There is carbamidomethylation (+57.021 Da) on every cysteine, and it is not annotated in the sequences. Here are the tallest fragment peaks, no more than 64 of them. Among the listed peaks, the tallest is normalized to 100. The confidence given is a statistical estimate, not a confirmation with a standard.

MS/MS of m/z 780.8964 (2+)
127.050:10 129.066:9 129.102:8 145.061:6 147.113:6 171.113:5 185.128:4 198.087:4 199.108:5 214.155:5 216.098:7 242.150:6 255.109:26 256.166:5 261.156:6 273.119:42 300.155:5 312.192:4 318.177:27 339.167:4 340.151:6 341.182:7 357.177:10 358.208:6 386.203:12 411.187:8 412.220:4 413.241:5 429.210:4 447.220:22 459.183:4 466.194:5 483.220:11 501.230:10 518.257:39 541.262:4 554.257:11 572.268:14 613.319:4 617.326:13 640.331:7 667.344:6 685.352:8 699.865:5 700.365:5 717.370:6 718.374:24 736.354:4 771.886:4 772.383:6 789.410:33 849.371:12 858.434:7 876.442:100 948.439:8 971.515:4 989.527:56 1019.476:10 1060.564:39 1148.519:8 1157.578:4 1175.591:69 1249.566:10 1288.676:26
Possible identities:
1) GSQLDALSATVAEGNK (99%)
Monoisotopic mass: 1559.7791 Da
Precursor mass error: -0.6 ppm
Share of listed intensity explained: 84%
Bond coverage: 14 of 15
Measured neutral mass: 1559.778 Da
Peptide ends: one end was not made by the enzyme
Residues the ladder does not order: G1-S2
Matched peaks:
b2-H2O	127.05
y1-H2O	129.10
b2	145.06
y1	147.11
internal VA	171.11
internal AL	185.13
internal SQ-H2O	198.09
internal QL-CO	214.16
internal SQ	216.10
internal QL	242.15
b3-H2O	255.11
y2	261.16
b3	273.12
internal LDA	300.16
y3	318.18
internal QLD	357.18
a4	358.21
b4	386.20
internal LDAL	413.24
y4-H2O	429.21
y4	447.22
b5-H2O	483.22
b5	501.23
y5	518.26
b6-H2O	554.26
b6	572.27
y6	617.33
b7-H2O	667.34
b7	685.35
y14-H2O(2+)	699.87
y7-H2O	700.37
y7	718.37
precursor-H2O(2+)	771.89
b8	772.38
y8	789.41
y9-H2O	858.43
y9	876.44
y10-H2O	971.52
y10	989.53
y11	1060.56
y12-H2O	1157.58
y12	1175.59
y13	1288.68

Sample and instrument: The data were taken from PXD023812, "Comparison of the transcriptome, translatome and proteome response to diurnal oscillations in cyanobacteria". The biological source of the sample is Synechocystis sp. PCC 6803 substr. GT-I. The proteins had been digested by trypsin. Which instrument and fragmentation? Q Exactive HF and HCD.